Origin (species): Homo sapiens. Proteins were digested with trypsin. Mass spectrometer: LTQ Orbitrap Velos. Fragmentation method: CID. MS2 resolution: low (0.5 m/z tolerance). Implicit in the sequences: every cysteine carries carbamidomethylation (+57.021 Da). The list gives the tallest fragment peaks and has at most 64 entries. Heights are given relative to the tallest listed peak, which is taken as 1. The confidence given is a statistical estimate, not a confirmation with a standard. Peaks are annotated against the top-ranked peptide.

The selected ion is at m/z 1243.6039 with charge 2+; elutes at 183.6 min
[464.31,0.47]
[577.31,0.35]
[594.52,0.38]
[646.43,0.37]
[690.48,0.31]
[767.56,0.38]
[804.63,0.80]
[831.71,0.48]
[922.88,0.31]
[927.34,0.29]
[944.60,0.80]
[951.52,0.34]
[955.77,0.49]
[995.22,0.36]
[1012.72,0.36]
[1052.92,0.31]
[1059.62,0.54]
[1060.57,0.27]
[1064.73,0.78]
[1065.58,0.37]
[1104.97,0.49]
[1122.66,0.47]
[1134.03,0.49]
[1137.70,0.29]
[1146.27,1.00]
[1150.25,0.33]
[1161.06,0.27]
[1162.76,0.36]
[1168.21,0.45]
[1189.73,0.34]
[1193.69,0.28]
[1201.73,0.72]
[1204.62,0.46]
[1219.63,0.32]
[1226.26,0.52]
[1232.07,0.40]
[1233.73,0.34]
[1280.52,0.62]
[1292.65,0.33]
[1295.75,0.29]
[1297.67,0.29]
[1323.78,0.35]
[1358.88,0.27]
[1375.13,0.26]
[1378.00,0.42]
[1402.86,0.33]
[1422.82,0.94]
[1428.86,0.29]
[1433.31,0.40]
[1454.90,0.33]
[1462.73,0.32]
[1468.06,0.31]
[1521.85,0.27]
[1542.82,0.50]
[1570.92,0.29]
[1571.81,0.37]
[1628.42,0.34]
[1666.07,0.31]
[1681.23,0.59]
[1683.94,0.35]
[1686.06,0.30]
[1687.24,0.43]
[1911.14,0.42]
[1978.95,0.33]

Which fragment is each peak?
1422.82 is b13; 944.60 is b9; 804.63 is y8; 1064.73 is y10; 1280.52 is y12; 1059.62 is b10; 1542.82 is y14; 831.71 is b8; 464.31 is y5; 646.43 is b6; 1065.58 is y10 iso1; 577.31 is y6; 690.48 is y7; 927.34 is b9-NH3; 1193.69 is y11; 1060.57 is b10 iso1

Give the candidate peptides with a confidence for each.
LDTNSDGQLDFSEFLNLIGGLAM(ox)
Assignment confidence: 99%

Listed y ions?
y5, y6, y7, y8, y10, y11, y12 and y14.